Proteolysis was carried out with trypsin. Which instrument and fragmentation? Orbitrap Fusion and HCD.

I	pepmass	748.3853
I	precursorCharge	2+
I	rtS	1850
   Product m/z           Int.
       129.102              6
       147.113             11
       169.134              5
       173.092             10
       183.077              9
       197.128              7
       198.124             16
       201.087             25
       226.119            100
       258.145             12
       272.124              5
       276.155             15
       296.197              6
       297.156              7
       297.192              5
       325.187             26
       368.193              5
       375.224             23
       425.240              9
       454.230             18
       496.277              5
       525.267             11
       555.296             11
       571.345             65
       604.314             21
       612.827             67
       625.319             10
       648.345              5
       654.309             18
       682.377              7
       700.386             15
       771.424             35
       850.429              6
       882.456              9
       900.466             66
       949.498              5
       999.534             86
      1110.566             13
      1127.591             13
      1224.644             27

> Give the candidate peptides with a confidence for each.
1) EAAPQVEAEPVVEK (confident)

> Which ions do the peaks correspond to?
internal PQ = 226.119, y9 = 999.534, y11^2+ = 612.827, y8 = 900.466, y5 = 571.345, y7 = 771.424, y11 = 1224.644, internal PQV = 325.187, b2 = 201.087, y3 = 375.224, y11-17^2+ = 604.314, internal PQVE = 454.230, internal PQVEAE = 654.309, internal PQ-28 = 198.124, y6 = 700.386, y2 = 276.155, y10 = 1127.591, y10-17 = 1110.566, y2-18 = 258.145, y1 = 147.113, y10-18^2+ = 555.296, internal PQVEA = 525.267, a2 = 173.092, y8-18 = 882.456, b2-18 = 183.077, internal EPVV = 425.240, y6-18 = 682.377, internal PV = 197.128, internal APQ = 297.156, internal PVV = 296.197, y1-18 = 129.102, internal PV-28 = 169.134, b3 = 272.124, internal AAPQ = 368.193, y12^2+ = 648.345

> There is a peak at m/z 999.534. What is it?
That peak, m/z 999.534, is y9: the last 9 residues (VEAEPVVEK), charge 1+.

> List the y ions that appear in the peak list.
y1, y2, y3, y5, y6, y7, y8, y9, y10, y11 and y12.

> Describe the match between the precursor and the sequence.
Calculated m/z: 748.3856; error: -0.4 ppm.

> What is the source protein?
RS2 protein (Rs2, Q9FNT2, Beta vulgaris), residues 79 to 92; it is shared, with other genes numbering 1.